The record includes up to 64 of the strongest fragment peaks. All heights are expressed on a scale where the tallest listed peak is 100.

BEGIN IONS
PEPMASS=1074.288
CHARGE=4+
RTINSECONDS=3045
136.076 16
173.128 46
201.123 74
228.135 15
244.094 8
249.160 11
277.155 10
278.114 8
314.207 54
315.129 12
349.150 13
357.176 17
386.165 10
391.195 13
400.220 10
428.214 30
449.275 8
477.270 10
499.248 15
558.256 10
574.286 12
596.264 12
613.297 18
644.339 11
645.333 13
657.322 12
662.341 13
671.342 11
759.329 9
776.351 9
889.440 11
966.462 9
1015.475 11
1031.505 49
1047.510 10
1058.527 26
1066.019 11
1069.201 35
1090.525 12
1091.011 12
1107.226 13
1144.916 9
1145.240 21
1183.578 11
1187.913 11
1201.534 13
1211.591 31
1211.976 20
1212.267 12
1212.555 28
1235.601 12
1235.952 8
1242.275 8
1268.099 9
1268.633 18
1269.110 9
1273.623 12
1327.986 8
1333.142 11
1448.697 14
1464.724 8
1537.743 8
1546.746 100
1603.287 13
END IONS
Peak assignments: a2 at 173.128; b2 at 201.123; b3 at 314.207; y5 at 657.322; y8 at 1015.475; y10 at 1201.534
Top hit: TVLHNAAENIIPVTM(ox)ELGGKSPNIFFPSVADKDDEFFSK, probability 55%
Observed mass: 4293.123 Da

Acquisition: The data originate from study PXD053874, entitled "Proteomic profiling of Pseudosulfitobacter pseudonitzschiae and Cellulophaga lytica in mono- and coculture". Species listed for the study: Cellulophaga lytica and Pseudosulfitobacter pseudonitzschiae. Proteins were proteolysed with trypsin. Instrument used: Orbitrap Exploris 480. Fragmentation used: HCD.